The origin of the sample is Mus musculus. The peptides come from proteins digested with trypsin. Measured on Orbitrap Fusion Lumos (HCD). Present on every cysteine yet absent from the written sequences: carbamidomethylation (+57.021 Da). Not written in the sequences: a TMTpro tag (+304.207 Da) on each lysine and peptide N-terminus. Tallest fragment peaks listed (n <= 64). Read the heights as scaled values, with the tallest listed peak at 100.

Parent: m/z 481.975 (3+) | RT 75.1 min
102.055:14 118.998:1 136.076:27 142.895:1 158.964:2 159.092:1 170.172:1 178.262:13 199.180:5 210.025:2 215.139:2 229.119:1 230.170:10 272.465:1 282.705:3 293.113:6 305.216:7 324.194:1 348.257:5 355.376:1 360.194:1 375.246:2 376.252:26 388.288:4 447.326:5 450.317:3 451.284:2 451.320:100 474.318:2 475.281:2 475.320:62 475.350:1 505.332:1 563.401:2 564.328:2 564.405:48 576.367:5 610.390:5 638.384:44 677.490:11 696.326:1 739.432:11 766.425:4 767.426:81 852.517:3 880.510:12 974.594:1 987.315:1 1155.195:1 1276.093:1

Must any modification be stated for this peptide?
No modifications to list.

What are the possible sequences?
AVYELLK
Confidence in the match: 98%

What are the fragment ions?
imm E 102.06 | imm Y 136.08 | y2++ 282.71 | int(YE) 293.11 | cleaved tag 305.22 | a1 348.26 | b1 376.25 | a2 447.33 | y1 451.32 | b2 475.32 | y2 564.41 | a3 610.39 | b3 638.38 | y3 677.49 | a4 739.43 | b4 767.43 | a5 852.52 | b5 880.51